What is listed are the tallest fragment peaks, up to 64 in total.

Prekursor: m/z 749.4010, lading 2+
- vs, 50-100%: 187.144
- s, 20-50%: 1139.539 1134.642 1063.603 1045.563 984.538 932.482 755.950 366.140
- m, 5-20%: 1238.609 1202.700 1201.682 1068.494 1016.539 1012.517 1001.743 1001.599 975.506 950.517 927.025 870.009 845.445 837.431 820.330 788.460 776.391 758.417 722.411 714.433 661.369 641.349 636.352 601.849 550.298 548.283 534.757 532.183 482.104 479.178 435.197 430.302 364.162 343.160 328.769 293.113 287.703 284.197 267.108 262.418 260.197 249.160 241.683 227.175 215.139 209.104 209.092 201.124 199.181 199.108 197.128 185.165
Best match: PEHALLDYEAVLK - 0.99
PTMs: none | Molecular formula: C69H108N16O21 | Monoisotopic mass: 1496.7875 Da | Bond coverage: 9 of 12 | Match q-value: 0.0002 | Protein match: Uncharacterized protein (CT0059, Q8KGA9) | Precursor neutral mass: 1496.787 Da | Cleavage: one end was not made by the enzyme | Order not shown by the fragments: P1-E2, Y8-E9, L12-K13
Fragment matches: 1134.64: y10 | 1063.60: y9 | 1139.54: b10 | 260.20: y2 | 1068.49: b9 | 636.35: y11 2+ | 776.39: b7 | 950.52: y8 | 364.16: b3 | 430.30: y4 | 548.28: b5 | 199.11: a2 | 435.20: b4 | 1238.61: b11 | 837.43: y7 | 534.76: b9 2+ | 209.09: b2-H2O | 284.20: int AVL | 479.18: int DYEA | 661.37: b6 | 722.41: y6

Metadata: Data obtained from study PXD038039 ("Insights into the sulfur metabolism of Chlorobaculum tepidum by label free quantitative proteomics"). Sample source (organism): Chlorobaculum tepidum TLS. Recorded for this sample: material: whole cell lysate; time: 40 hours post incubation. Proteins were cut into peptides with trypsin. Fragmentation | HCD.